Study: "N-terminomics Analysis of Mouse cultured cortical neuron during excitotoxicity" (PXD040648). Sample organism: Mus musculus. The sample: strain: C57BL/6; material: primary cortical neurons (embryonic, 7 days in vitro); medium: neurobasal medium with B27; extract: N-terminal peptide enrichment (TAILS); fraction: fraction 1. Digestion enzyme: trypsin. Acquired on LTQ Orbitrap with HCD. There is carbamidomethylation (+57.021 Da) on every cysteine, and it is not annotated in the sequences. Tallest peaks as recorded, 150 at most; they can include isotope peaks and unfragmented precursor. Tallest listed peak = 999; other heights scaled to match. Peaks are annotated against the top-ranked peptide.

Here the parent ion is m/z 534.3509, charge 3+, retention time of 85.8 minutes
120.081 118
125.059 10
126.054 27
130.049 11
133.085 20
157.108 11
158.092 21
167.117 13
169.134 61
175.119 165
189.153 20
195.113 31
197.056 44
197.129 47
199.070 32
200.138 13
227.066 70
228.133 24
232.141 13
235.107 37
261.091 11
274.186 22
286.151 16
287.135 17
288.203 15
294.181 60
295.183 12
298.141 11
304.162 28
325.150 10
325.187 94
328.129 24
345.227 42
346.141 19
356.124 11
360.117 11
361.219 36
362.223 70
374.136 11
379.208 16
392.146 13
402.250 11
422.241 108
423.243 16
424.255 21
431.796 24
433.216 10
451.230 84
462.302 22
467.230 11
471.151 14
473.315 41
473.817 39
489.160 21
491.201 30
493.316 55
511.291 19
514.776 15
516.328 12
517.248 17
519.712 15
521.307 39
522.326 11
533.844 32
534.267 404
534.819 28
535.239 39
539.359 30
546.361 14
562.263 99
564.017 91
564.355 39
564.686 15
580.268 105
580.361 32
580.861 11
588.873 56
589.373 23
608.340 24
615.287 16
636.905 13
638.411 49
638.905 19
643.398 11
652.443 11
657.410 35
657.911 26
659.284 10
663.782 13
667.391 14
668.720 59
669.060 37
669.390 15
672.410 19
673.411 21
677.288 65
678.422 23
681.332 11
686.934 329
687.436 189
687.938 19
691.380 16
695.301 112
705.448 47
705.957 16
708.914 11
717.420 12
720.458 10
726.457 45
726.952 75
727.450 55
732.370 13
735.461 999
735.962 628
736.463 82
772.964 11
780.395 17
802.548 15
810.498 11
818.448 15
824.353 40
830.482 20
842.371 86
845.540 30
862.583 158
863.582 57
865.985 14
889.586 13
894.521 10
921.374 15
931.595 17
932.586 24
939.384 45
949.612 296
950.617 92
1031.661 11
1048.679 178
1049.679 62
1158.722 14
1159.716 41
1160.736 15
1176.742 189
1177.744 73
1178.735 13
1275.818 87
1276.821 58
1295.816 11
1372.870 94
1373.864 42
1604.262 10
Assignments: y1 175.119, y2 232.141, y3 379.208, y4 539.359, y7 862.583, y7^2+ 431.796, y9 1048.679, y10 1176.742, y10^2+ 588.873, y11 1275.818, y11^2+ 638.411, y12 1372.870, y12^2+ 686.934, y13^2+ 735.461, b6 652.443, b9 949.612, y1-18 157.108, y1-17 158.092, y4-17 522.326, y7-17 845.540, y9-17 1031.661, y9-17^2+ 516.328, y10-18 1158.722, y10-17 1159.716, y10-17^2+ 580.361, y12-17^2+ 678.422, y13-18^2+ 726.457, y13-17^2+ 726.952, b9-18 931.595, b9-17 932.586, b13-17^2+ 705.448, internal PP-28 167.117, internal PV-28 169.134, internal PP 195.113, internal PV 197.129, internal VQ-28 200.138, internal VQ 228.133, internal PPV 294.181, internal PVQ 325.187, internal PPVQ 422.241, internal PVQV 424.255, internal PVQVS 511.291, internal PPVQV 521.307, internal PPVQVS 608.340, imm(F) 120.081, internal PPV isotope 295.183, internal PPVQ isotope 423.243, y10-17^2+ isotope 580.861, y10^2+ isotope 589.373, y12^2+ isotope 687.436, y12^2+ 2nd isotope 687.938, y13-17^2+ isotope 727.450, y13^2+ isotope 735.962, y13^2+ 2nd isotope 736.463, y7 isotope 863.582, b9 isotope 950.617, y9 isotope 1049.679, y10 isotope 1177.744, y11 isotope 1276.821, y12 isotope 1373.864
Rank 1: [+32.0564]-VPPVQVSPLIK[+32.0564]FGR
Probability: 90%
Modified residues: a deuterated dimethyl label on the N-terminus and a deuterated dimethyl label on K11; Molecular formula: C77H121[2H]8N19O17; Calculated monoisotopic mass: 1600.0316 Da; Matched intensity: 65%; Backbone bonds with an ion: 12 of 13; From protein: ATP synthase F(0) complex subunit e, mitochondrial (Atp5me, Q06185); Residues: 2-15; Organism: Mus musculus; Observed mass: 1600.031 Da; Order taken from the database: P8-L9